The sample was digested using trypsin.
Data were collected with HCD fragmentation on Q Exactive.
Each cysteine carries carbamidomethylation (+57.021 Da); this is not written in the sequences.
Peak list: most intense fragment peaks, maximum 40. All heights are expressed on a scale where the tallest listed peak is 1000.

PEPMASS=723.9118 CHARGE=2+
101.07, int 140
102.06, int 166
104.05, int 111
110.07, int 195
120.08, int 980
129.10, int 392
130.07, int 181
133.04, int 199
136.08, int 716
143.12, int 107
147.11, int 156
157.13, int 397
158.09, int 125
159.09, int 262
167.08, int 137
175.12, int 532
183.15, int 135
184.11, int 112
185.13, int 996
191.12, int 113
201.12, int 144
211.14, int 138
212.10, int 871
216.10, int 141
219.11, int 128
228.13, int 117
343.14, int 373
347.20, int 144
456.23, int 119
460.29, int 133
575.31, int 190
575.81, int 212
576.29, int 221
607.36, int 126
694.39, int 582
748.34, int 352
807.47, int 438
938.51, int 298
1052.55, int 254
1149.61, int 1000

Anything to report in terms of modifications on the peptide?
No, there is none to report.

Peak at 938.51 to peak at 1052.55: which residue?
Difference 114.04, in line with asparagine (N) (residue mass 114.04).

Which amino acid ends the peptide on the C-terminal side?
Residue: arginine (R).

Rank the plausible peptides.
1. IAIPNMLSFLATR (confident, 99%)

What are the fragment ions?
y10	1149.61
b2	185.13
F immonium	120.08
internal PN	212.10
y6	694.39
y1	175.12
y7	807.47
a2	157.13
internal PNM	343.14
y8	938.51
y9	1052.55
y10++ isotope	575.81
y10++	575.31
y3	347.20
internal LS	201.12
internal IP	211.14
internal IP-CO	183.15
y4	460.29
y5	607.36
y1-NH3	158.09
internal IPNM	456.23
internal PN-CO	184.11
M immonium	104.05